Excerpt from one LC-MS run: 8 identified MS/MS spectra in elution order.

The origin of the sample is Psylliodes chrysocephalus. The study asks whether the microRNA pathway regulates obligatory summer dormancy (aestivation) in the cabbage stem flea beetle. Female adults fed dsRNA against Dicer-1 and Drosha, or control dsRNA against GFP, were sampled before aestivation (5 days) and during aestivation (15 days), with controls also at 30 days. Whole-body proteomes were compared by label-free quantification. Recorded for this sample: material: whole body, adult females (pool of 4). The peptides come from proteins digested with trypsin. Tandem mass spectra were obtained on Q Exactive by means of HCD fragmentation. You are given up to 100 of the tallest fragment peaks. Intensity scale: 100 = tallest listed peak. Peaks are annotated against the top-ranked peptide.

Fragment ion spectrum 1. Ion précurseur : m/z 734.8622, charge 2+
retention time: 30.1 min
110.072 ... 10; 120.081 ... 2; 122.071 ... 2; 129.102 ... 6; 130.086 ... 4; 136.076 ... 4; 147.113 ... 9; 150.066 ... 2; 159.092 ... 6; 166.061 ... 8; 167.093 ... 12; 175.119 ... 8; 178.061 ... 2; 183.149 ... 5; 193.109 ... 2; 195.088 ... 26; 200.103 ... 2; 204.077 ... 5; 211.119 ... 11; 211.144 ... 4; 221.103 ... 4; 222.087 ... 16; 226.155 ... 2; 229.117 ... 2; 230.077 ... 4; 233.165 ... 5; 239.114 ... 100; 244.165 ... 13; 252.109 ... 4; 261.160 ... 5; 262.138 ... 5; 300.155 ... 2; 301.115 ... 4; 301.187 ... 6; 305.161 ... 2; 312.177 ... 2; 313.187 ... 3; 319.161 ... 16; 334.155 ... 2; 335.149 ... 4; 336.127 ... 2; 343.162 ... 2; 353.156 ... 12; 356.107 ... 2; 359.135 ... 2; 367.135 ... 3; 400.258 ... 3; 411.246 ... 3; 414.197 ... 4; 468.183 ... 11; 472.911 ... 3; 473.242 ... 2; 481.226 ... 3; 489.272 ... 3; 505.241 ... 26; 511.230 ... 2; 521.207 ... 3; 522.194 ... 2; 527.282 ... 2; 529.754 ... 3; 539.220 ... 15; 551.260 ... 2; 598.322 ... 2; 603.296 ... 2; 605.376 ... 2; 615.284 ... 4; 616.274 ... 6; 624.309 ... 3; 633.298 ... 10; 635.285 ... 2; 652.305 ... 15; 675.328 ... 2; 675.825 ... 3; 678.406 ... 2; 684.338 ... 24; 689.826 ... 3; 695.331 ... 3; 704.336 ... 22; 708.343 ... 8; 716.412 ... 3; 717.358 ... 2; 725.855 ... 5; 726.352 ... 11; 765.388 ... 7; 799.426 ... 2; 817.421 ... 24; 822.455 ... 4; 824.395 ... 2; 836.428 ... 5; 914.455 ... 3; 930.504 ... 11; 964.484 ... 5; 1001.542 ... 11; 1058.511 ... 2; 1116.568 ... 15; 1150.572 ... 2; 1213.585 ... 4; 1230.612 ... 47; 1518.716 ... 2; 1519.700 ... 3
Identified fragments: {"147.113": "y(1) +K", "262.138": "y(2) +D", "319.161": "y(3) +G", "505.241": "y(4) +W", "633.298": "y(5) +Q", "704.336": "y(6) +A", "817.421": "y(7) +L", "930.504": "y(8) +I", "1001.542": "y(9) +A", "1116.568": "y(10) +D", "1230.612": "y(11) +N", "684.338": "y(12)^2 +H", "239.114": "b(2) +TH", "353.156": "b(3) +N", "468.183": "b(4) +D", "539.220": "b(5) +A", "652.305": "b(6) +I", "765.388": "b(7) +L", "836.428": "b(8) +A", "964.484": "b(9) +Q", "1150.572": "b(10) +W", "129.102": "y(1)-H2O", "130.086": "y(1)-NH3", "615.284": "y(5)-H2O", "616.274": "y(5)-NH3", "1213.585": "y(11)-NH3", "675.328": "y(12)-H2O^2", "675.825": "y(12)-NH3^2", "221.103": "b(2)-H2O", "335.149": "b(3)-H2O", "336.127": "b(3)-NH3", "521.207": "b(5)-H2O", "522.194": "b(5)-NH3", "211.119": "a(2)", "624.309": "a(6)", "725.855": "precursor-H2O^2", "726.352": "precursor-NH3^2", "200.103": "internal AQ", "230.077": "internal ND", "252.109": "internal HN", "300.155": "internal DAI", "301.115": "internal NDA", "313.187": "internal LAQ", "359.135": "internal WGD", "367.135": "internal HND", "414.197": "internal NDAI", "110.072": "imm. H", "159.092": "imm. W"}
Assignment: THNDAILAQWGDK
Confidence: 0.99
Alternative assignments: -
Precursor neutral mass: 1467.710 Da
Residues the ladder does not order: none

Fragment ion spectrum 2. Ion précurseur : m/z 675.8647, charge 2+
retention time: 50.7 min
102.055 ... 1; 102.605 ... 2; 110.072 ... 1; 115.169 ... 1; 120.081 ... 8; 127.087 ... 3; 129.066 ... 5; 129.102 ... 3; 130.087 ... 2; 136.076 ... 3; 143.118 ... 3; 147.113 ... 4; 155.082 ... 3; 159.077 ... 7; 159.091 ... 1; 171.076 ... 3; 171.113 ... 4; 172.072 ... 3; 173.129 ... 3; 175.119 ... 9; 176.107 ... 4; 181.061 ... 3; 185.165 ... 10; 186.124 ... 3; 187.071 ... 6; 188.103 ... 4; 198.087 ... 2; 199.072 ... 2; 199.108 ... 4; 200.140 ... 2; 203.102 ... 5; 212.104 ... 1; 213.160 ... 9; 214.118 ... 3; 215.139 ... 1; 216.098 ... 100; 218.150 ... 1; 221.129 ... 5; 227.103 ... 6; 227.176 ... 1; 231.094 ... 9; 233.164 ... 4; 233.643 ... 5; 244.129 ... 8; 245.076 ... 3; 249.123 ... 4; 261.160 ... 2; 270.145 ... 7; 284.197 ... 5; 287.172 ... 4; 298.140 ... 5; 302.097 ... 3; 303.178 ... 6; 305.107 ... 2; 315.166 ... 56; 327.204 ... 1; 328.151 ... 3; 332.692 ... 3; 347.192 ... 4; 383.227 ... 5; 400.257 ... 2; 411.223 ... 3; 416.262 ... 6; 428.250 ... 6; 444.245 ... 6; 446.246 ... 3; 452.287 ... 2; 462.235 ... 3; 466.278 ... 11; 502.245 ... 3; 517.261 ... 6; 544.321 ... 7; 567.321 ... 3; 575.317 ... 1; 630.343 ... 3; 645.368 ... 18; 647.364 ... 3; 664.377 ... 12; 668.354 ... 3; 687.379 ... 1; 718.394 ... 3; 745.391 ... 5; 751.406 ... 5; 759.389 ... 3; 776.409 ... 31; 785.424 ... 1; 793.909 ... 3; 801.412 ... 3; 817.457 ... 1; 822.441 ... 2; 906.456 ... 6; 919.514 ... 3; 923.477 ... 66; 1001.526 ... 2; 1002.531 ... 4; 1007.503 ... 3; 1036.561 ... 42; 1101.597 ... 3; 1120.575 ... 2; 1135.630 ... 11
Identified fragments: {"175.119": "y(1) +R", "303.178": "y(2) +Q", "416.262": "y(3) +L", "544.321": "y(4) +Q", "645.368": "y(5) +T", "776.409": "y(6) +M", "923.477": "y(7) +F", "1036.561": "y(8) +L", "1135.630": "y(9) +V", "216.098": "b(2) +TN", "315.166": "b(3) +V", "428.250": "b(4) +L", "575.317": "b(5) +F", "759.389": "y(6)-NH3", "906.456": "y(7)-NH3", "198.087": "b(2)-H2O", "199.072": "b(2)-NH3", "298.140": "b(3)-NH3", "411.223": "b(4)-NH3", "188.103": "a(2)", "287.172": "a(3)", "400.257": "a(4)", "185.165": "internal VL-CO", "186.124": "internal NV-CO", "213.160": "internal VL", "214.118": "internal NV", "233.164": "internal LF-CO", "261.160": "internal LF", "327.204": "internal NVL", "120.081": "imm. F"}
Assignment: TNVLFMTQLQR
Confidence: 0.99
Alternative assignments: -
Precursor neutral mass: 1349.715 Da
Residues the ladder does not order: T1-N2

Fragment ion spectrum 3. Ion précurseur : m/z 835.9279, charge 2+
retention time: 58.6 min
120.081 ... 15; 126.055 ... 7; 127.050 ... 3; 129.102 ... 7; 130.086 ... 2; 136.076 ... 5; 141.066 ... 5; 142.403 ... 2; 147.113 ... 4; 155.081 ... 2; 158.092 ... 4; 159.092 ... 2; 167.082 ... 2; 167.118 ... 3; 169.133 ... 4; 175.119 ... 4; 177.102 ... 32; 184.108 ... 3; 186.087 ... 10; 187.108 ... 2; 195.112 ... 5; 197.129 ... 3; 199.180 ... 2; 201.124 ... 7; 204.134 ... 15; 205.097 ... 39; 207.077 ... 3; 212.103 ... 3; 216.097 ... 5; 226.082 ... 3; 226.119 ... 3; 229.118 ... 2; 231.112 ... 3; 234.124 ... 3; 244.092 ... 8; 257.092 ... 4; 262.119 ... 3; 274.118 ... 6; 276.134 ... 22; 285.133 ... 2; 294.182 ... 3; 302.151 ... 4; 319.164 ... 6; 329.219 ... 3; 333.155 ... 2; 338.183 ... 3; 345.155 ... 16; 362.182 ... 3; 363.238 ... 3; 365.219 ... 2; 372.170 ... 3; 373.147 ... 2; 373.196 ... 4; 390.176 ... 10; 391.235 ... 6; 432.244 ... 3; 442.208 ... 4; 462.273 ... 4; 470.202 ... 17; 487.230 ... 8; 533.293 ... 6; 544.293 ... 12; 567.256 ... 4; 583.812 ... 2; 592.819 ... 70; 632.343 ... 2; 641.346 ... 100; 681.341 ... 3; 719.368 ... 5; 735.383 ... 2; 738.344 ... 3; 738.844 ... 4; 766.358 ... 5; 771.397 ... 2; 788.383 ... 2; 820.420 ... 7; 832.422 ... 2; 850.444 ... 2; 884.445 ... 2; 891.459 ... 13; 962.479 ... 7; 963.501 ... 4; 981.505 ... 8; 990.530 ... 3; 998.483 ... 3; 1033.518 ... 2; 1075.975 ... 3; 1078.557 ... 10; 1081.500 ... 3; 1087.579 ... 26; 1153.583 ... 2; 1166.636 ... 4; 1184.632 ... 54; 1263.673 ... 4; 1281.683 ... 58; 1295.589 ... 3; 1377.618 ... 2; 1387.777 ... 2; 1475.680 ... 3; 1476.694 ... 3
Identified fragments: {"147.113": "y(1) +K", "204.134": "y(2) +G", "319.164": "y(3) +D", "432.244": "y(4) +L", "533.293": "y(5) +T", "719.368": "y(6) +W", "820.420": "y(7) +T", "891.459": "y(8) +A", "990.530": "y(9) +V", "1087.579": "y(10) +P", "544.293": "y(10)^2", "1184.632": "y(11) +P", "592.819": "y(11)^2", "1281.683": "y(12) +P", "641.346": "y(12)^2", "205.097": "b(2) +GF", "276.134": "b(3) +A", "390.176": "b(4) +N", "487.230": "b(5) +P", "681.341": "b(7) +PP", "129.102": "y(1)-H2O", "130.086": "y(1)-NH3", "187.108": "y(2)-NH3", "583.812": "y(11)-H2O^2", "1263.673": "y(12)-H2O", "632.343": "y(12)-H2O^2", "372.170": "b(4)-H2O", "373.147": "b(4)-NH3", "470.202": "b(5)-NH3", "567.256": "b(6)-NH3", "177.102": "a(2)", "362.182": "a(4)", "158.092": "internal AN-CO", "167.118": "internal PP-CO", "169.133": "internal PV-CO", "184.108": "internal NP-CO", "186.087": "internal AN", "195.112": "internal PP", "197.129": "internal PV", "201.124": "internal LD-CO", "212.103": "internal NP", "229.118": "internal LD", "294.182": "internal PPV", "333.155": "internal FAN", "365.219": "internal PPVA", "391.235": "internal PPPV", "462.273": "internal PPPVA", "120.081": "imm. F", "159.092": "imm. W"}
Assignment: GFANPPPVATWTLDGK
Confidence: 0.99
Alternative assignments: -
Precursor neutral mass: 1669.841 Da
Residues the ladder does not order: G1-F2

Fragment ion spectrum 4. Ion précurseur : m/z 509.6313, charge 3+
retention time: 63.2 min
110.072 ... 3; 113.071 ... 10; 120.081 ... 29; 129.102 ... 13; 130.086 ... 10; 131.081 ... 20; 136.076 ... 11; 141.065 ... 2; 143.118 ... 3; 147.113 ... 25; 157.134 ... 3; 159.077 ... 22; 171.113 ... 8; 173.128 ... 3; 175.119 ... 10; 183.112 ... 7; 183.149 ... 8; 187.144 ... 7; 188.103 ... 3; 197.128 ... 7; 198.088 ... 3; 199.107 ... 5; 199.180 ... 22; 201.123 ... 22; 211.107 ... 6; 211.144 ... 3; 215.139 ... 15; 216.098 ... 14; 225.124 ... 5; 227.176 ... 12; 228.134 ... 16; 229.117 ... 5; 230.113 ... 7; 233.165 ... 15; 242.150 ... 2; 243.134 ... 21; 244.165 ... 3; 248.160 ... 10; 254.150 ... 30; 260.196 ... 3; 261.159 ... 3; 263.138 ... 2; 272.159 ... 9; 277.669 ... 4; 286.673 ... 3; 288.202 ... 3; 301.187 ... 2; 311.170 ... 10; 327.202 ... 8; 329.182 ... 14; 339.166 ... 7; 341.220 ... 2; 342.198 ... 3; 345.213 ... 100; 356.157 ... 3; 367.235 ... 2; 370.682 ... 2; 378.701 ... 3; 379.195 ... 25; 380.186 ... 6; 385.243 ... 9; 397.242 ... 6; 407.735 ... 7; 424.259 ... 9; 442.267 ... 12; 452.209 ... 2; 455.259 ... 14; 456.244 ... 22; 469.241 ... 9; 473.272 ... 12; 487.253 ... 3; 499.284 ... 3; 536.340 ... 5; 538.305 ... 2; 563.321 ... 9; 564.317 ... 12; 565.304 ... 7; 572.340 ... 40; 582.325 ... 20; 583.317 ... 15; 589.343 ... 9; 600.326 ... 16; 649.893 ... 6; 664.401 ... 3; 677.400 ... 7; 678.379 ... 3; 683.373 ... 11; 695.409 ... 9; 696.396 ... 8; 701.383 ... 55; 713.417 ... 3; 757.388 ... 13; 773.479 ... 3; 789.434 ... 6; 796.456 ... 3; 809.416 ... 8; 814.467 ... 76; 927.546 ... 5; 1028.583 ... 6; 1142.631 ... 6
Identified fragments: {"147.113": "y(1) +K", "248.160": "y(2) +T", "345.213": "y(3) +P", "473.272": "y(4) +Q", "572.340": "y(5) +V", "286.673": "y(5)^2", "701.383": "y(6) +E", "814.467": "y(7) +L", "407.735": "y(7)^2", "927.546": "y(8) +L", "1028.583": "y(9) +T", "1142.631": "y(10) +N", "159.077": "b(2) +GT", "272.159": "b(3) +L", "385.243": "b(4) +I", "499.284": "b(5) +N", "600.326": "b(6) +T", "713.417": "b(7) +L", "129.102": "y(1)-H2O", "130.086": "y(1)-NH3", "327.202": "y(3)-H2O", "455.259": "y(4)-H2O", "456.244": "y(4)-NH3", "228.134": "y(4)-H2O^2", "277.669": "y(5)-H2O^2", "683.373": "y(6)-H2O", "796.456": "y(7)-H2O", "563.321": "y(10)-NH3^2", "141.065": "b(2)-H2O", "254.150": "b(3)-H2O", "367.235": "b(4)-H2O", "582.325": "b(6)-H2O", "583.317": "b(6)-NH3", "695.409": "b(7)-H2O", "696.396": "b(7)-NH3", "131.081": "a(2)", "244.165": "a(3)", "171.113": "internal PT-CO", "187.144": "internal TL-CO", "188.103": "internal NT-CO", "197.128": "internal TL-H2O", "198.088": "internal NT-H2O", "199.107": "internal PT", "199.180": "internal LI-CO", "201.123": "internal EV-CO", "211.107": "internal EV-H2O", "215.139": "internal TL", "216.098": "internal NT", "225.124": "internal LE-H2O", "227.176": "internal LI", "229.117": "internal EV", "243.134": "internal LE", "311.170": "internal INT-H2O", "329.182": "internal INT", "442.267": "internal TLIN"}
Assignment: GTLINTLLEVQPTK
Confidence: 0.99
Alternative assignments: -
Precursor neutral mass: 1525.872 Da
Residues the ladder does not order: G1-T2

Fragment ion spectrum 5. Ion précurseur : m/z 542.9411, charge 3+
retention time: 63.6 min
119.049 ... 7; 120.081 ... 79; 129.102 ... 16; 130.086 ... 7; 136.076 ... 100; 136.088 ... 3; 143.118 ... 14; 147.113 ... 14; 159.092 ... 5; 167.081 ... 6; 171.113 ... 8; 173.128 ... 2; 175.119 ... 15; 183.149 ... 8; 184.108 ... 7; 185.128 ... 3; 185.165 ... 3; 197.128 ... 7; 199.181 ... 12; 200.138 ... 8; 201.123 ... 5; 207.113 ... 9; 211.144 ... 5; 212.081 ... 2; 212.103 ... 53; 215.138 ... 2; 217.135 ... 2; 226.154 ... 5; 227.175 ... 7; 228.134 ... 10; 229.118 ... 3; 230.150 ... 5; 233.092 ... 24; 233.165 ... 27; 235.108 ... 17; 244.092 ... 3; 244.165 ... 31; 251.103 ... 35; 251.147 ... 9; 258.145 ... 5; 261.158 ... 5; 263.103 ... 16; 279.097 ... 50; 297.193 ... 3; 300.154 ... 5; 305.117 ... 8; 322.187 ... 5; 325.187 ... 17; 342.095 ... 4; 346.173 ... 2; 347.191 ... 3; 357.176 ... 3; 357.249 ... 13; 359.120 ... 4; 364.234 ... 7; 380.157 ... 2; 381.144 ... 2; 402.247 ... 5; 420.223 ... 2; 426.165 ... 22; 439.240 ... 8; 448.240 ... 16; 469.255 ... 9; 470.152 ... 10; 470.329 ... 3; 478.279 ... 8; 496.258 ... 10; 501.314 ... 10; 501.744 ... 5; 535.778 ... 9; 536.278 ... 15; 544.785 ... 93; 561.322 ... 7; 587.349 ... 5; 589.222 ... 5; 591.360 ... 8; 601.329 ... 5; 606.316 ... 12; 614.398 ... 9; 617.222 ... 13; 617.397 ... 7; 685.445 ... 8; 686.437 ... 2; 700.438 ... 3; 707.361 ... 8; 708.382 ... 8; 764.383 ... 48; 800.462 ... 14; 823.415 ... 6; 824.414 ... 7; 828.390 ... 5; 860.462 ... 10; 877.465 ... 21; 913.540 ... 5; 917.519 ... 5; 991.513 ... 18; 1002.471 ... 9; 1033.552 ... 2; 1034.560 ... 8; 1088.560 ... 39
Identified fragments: {"175.119": "y(1) +R", "322.187": "y(2) +F", "469.255": "y(3) +F", "606.316": "y(4) +H", "707.361": "y(5) +T", "764.383": "y(6) +G", "877.465": "y(7) +I", "439.240": "y(7)^2", "991.513": "y(8) +N", "496.258": "y(8)^2", "1088.560": "y(9) +P", "544.785": "y(9)^2", "601.329": "y(10)^2 +I", "279.097": "b(2) +YD", "426.165": "b(3) +F", "535.778": "y(9)-H2O^2", "251.103": "a(2)", "143.118": "internal IG-CO", "171.113": "internal IG", "183.149": "internal IP-CO", "184.108": "internal PN-CO", "200.138": "internal NI-CO", "211.144": "internal IP", "212.103": "internal PN", "228.134": "internal NI", "233.165": "internal FI-CO", "235.108": "internal DF-CO", "261.158": "internal FI", "263.103": "internal DF", "325.187": "internal IPN", "120.081": "imm. F", "136.076": "imm. Y"}
Assignment: YDFIPNIGTHFFR
Confidence: 0.99
Alternative assignments: -
Precursor neutral mass: 1625.801 Da
Residues the ladder does not order: Y1-D2

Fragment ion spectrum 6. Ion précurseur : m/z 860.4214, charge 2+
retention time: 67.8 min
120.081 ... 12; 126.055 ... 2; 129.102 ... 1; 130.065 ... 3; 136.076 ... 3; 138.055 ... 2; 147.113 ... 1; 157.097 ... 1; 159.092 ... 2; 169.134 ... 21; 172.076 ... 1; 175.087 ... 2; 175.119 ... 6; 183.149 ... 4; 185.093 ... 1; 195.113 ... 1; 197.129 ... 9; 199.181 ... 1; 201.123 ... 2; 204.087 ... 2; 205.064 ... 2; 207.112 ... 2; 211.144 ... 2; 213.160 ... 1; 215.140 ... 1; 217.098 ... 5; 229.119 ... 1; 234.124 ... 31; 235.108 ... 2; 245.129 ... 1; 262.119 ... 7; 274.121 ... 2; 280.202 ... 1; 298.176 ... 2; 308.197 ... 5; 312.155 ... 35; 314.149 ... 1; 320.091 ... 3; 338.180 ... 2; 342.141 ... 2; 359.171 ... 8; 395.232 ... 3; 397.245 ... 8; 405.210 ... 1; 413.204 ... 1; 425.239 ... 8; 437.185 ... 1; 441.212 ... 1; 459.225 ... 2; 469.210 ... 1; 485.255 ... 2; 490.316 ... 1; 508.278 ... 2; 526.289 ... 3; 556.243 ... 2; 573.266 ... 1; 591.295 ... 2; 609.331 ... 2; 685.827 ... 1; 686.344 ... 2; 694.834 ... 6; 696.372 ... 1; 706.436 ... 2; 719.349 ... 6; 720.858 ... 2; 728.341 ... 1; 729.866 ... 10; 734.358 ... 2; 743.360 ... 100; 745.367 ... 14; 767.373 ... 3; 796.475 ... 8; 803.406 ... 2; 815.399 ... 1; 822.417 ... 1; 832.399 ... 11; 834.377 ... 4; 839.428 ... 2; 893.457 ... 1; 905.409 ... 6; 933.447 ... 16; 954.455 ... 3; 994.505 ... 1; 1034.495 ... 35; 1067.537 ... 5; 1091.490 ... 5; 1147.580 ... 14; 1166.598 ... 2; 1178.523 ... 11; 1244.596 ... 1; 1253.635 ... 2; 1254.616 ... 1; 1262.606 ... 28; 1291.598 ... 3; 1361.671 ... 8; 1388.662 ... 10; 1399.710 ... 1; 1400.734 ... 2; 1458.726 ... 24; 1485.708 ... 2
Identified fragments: {"175.119": "y(1) +R", "338.180": "y(2) +Y", "485.255": "y(3) +F", "745.367": "y(5) +PY", "832.399": "y(6) +S", "933.447": "y(7) +T", "1034.495": "y(8) +T", "1147.580": "y(9) +I", "1262.606": "y(10) +D", "1361.671": "y(11) +V", "1458.726": "y(12) +P", "729.866": "y(12)^2", "803.406": "y(13)^2 +F", "262.119": "b(2) +NF", "359.171": "b(3) +P", "573.266": "b(5) +VD", "686.344": "b(6) +I", "728.341": "y(5)-NH3", "1244.596": "y(10)-H2O", "720.858": "y(12)-H2O^2", "342.141": "b(3)-NH3", "441.212": "b(4)-NH3", "556.243": "b(5)-NH3", "234.124": "a(2)", "157.097": "internal SP-CO", "169.134": "internal PV-CO", "185.093": "internal SP", "197.129": "internal PV", "201.123": "internal DI-CO", "215.140": "internal IT", "229.119": "internal DI", "245.129": "internal FP", "312.155": "internal PVD", "425.239": "internal PVDI", "459.225": "internal FPVD", "526.289": "internal PVDIT", "120.081": "imm. F", "136.076": "imm. Y"}
Assignment: NFPVDITTSPYFYR
Confidence: 0.99
Alternative assignments: -
Precursor neutral mass: 1718.828 Da
Residues the ladder does not order: P10-Y11
Probably co-isolated: FSPPISWADQWTER, charge 2, m/z 860.41; its peaks: b(2) 235.108, y(3) 405.210, y(5) 719.349, y(6) 834.377, y(7) 905.409, y(8) 1091.490, y(9) 1178.523, y(11) 1388.662, y(12) 1485.708

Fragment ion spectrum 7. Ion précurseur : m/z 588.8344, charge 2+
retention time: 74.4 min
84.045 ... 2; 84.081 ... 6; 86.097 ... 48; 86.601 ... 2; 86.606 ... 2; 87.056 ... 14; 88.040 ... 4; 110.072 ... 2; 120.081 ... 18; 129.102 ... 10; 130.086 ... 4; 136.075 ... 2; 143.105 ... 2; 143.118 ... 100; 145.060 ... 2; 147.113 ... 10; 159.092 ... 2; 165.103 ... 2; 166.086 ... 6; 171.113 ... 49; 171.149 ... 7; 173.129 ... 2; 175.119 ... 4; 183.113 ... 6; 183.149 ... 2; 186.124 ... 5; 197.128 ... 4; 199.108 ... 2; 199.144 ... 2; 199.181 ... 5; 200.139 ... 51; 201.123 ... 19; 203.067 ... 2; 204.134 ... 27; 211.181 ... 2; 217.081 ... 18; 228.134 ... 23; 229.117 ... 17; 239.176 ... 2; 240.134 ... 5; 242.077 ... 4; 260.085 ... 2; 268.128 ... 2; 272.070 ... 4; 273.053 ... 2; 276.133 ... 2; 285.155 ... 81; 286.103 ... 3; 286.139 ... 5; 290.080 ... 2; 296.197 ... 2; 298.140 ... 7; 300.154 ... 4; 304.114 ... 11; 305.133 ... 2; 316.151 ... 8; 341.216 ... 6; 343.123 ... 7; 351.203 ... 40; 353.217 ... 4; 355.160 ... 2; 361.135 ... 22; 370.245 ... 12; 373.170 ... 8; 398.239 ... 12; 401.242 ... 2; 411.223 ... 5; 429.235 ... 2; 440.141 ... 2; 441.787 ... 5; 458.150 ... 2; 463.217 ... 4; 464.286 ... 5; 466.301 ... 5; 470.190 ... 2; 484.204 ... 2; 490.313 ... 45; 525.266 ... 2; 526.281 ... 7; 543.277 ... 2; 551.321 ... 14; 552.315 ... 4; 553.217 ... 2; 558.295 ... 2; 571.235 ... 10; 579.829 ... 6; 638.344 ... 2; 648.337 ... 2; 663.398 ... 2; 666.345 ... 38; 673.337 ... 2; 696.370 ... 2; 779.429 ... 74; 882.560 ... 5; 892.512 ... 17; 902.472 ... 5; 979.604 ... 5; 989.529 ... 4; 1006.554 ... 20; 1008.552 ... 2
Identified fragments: {"147.113": "y(1) +K", "204.134": "y(2) +G", "351.203": "y(3) +F", "464.286": "y(4) +I", "551.321": "y(5) +S", "666.345": "y(6) +D", "779.429": "y(7) +I", "892.512": "y(8) +I", "1006.554": "y(9) +N", "171.113": "b(2) +GI", "285.155": "b(3) +N", "398.239": "b(4) +I", "129.102": "y(1)-H2O", "130.086": "y(1)-NH3", "186.124": "y(2)-H2O", "648.337": "y(6)-H2O", "989.529": "y(9)-NH3", "268.128": "b(3)-NH3", "143.118": "a(2)", "370.245": "a(4)", "579.829": "precursor-H2O^2", "173.129": "internal SI-CO", "183.113": "internal SI-H2O", "200.139": "internal IN-CO", "201.123": "internal SI", "203.067": "internal DS", "228.134": "internal IN", "229.117": "internal ID", "298.140": "internal IDS-H2O", "316.151": "internal IDS", "341.216": "internal INI", "429.235": "internal IIDS", "463.217": "internal DSIF", "84.081": "imm. K-NH3", "86.097": "imm. L/I", "87.056": "imm. N", "88.040": "imm. D", "120.081": "imm. F"}
Assignment: GINIIDSIFGK
Confidence: 0.99
Alternative assignments: -
Precursor neutral mass: 1175.654 Da
Residues the ladder does not order: G1-I2

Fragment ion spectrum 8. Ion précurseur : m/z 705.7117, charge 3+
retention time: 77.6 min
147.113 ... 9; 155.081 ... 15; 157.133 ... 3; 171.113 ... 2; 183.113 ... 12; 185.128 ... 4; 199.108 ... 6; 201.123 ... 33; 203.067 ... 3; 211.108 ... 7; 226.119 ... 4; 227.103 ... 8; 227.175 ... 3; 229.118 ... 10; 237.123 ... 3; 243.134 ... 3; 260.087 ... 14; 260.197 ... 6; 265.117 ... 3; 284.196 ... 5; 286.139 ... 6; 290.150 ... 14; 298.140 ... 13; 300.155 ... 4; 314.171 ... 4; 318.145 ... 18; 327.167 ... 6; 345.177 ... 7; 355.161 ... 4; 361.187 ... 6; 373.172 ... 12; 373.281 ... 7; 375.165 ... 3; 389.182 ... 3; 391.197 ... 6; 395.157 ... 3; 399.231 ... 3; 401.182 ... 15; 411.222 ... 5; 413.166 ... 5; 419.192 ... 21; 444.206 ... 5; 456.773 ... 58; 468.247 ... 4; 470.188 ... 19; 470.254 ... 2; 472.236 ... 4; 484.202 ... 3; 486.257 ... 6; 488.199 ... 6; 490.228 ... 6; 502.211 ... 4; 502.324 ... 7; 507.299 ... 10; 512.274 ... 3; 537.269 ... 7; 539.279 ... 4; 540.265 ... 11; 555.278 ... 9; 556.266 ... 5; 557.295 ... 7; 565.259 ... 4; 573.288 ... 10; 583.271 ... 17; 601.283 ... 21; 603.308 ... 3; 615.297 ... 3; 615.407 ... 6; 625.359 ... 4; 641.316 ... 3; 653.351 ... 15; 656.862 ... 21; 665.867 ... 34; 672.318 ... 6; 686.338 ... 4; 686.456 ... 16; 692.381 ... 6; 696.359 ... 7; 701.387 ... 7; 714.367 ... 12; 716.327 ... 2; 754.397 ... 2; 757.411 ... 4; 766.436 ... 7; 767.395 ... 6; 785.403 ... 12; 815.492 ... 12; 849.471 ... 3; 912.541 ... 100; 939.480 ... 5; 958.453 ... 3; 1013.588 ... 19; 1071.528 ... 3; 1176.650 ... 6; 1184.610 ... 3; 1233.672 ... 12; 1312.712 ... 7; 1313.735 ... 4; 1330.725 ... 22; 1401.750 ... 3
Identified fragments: {"147.113": "y(1) +K", "260.197": "y(2) +L", "373.281": "y(3) +L", "502.324": "y(4) +E", "615.407": "y(5) +L", "815.492": "y(7) +EA", "912.541": "y(8) +P", "456.773": "y(8)^2", "1013.588": "y(9) +T", "507.299": "y(9)^2", "1176.650": "y(10) +Y", "1233.672": "y(11) +G", "1330.725": "y(12) +P", "665.867": "y(12)^2", "701.387": "y(13)^2 +A", "229.118": "b(2) +EV", "488.199": "b(5) +SDG", "601.283": "b(6) +I", "714.367": "b(7) +I", "785.403": "b(8) +A", "939.480": "b(10) +PG", "1312.712": "y(12)-H2O", "656.862": "y(12)-H2O^2", "692.381": "y(13)-H2O^2", "211.108": "b(2)-H2O", "298.140": "b(3)-H2O", "413.166": "b(4)-H2O", "470.188": "b(5)-H2O", "583.271": "b(6)-H2O", "696.359": "b(7)-H2O", "767.395": "b(8)-H2O", "201.123": "a(2)", "573.288": "a(6)", "757.411": "a(8)", "155.081": "internal PG", "157.133": "internal IA-CO", "171.113": "internal GI", "185.128": "internal IA", "199.108": "internal TP", "203.067": "internal SD", "226.119": "internal APG", "227.103": "internal PE", "227.175": "internal II", "237.123": "internal YT-CO", "243.134": "internal LE", "260.087": "internal SDG", "265.117": "internal YT", "284.196": "internal GII", "286.139": "internal DGI", "314.171": "internal EAL", "318.145": "internal PGY", "373.172": "internal SDGI", "389.182": "internal APGY", "411.222": "internal PEAL", "419.192": "internal PGYT", "540.265": "internal PEALE", "653.351": "internal PEALEL"}
Assignment: EVSDGIIAPGYTPEALELLK
Confidence: 0.99
Alternative assignments: -
Precursor neutral mass: 2114.113 Da
Residues the ladder does not order: E1-V2, S3-G5, E14-A15